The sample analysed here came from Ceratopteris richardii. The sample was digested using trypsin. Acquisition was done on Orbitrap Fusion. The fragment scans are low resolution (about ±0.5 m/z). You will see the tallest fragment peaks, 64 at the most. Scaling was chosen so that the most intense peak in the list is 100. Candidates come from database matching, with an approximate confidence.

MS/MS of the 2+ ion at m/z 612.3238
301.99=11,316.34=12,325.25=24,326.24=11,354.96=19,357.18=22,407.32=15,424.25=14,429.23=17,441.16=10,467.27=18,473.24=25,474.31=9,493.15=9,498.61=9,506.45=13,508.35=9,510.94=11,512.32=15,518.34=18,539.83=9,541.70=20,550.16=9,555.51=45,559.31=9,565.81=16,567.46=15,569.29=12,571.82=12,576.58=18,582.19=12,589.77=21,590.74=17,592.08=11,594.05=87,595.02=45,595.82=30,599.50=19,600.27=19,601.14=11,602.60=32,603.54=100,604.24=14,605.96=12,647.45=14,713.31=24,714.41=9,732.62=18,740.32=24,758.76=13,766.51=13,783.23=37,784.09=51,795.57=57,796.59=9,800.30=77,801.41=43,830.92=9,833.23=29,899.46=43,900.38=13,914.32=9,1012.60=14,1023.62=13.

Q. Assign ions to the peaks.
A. [(467.27, "y3+ +YER"), (713.31, "y5+ +FV"), (357.18, "y5++"), (800.30, "y6+ +S"), (899.46, "y7+ +V"), (1012.60, "y8+ +L"), (555.51, "y9++ +P"), (325.25, "b3+ +NPL"), (424.25, "b4+ +V"), (407.32, "b4-NH3+"), (740.32, "b7-NH3+"), (603.54, "prec-H2O++"), (714.41, "y5+ iso1"), (801.41, "y6+ iso1"), (900.38, "y7+ iso1")]

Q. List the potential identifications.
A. NPLVSFVYER (0.99)

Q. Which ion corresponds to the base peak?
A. m/z 603.54 is identified as prec-H2O++, representing the whole peptide after loss of water.

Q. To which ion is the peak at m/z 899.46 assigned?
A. m/z 899.46 corresponds to y7+, i.e. the last 7 residues (VSFVYER), charge 1+.

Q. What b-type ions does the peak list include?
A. b3 and b4.